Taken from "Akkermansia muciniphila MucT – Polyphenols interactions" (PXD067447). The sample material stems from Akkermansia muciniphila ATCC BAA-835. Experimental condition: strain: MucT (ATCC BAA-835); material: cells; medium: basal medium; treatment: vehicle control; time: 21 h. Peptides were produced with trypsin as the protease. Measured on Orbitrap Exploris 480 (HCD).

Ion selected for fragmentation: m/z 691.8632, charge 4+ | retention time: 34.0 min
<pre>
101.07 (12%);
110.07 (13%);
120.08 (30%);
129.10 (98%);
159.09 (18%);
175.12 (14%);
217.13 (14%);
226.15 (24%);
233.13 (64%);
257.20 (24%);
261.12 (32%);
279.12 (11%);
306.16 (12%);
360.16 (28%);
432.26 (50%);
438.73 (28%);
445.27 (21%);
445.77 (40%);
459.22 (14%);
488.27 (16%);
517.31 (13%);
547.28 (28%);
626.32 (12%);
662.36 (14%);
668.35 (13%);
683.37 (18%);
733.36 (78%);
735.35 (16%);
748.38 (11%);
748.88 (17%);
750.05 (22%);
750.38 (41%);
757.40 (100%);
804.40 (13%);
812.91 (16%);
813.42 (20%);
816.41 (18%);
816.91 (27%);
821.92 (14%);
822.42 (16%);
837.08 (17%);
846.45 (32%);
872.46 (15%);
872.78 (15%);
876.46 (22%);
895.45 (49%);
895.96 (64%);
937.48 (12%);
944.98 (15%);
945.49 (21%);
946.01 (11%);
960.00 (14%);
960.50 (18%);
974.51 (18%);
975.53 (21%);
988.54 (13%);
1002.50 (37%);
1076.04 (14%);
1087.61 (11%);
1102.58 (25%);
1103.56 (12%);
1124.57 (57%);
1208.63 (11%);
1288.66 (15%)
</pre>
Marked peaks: 101.07 imm Q; 120.08 imm F; 129.10 b2²⁺; 159.09 imm W; 226.15 internal KP; 233.13 internal PY-CO; 257.20 b2; 261.12 internal PY; 360.16 internal PFD; 432.26 y3; 438.73 b7²⁺; 459.22 internal PFDV; 488.27 b8²⁺; 517.31 b4; 547.28 y4; 626.32 b10²⁺; 668.35 internal PKWQQ; 733.36 y5; 748.88 y11-NH3²⁺; 750.05 y17³⁺; 750.38 y17³⁺ iso1; 757.40 y11²⁺; 804.40 y18³⁺; 812.91 y12-H2O²⁺; 813.42 y12-H2O²⁺ iso1; 821.92 y12²⁺; 822.42 y12²⁺ iso1; 846.45 y6; 876.46 b7; 895.45 y13²⁺; 895.96 b14²⁺; 944.98 y14²⁺; 945.49 y14²⁺ iso1; 960.00 b15²⁺; 960.50 b15²⁺ iso1; 974.51 y7; 975.53 b8; 1002.50 y15²⁺; 1076.04 y16²⁺; 1124.57 y17²⁺; 1288.66 y9
Proposed peptide: KKPYPFDVFEPKWQQIWDERK
Estimated probability: 0.99
Modified residues: none | Theoretical neutral mass: 2763.4173 Da | Precursor mass error: +2.3 ppm | Bond coverage: 15 of 20 | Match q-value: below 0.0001 | From protein: Leucine--tRNA ligase (leuS, B2UM29) | Observed mass: 2763.424 Da | Residues the ladder does not order: P11-K12, W13-Q14, E19-K21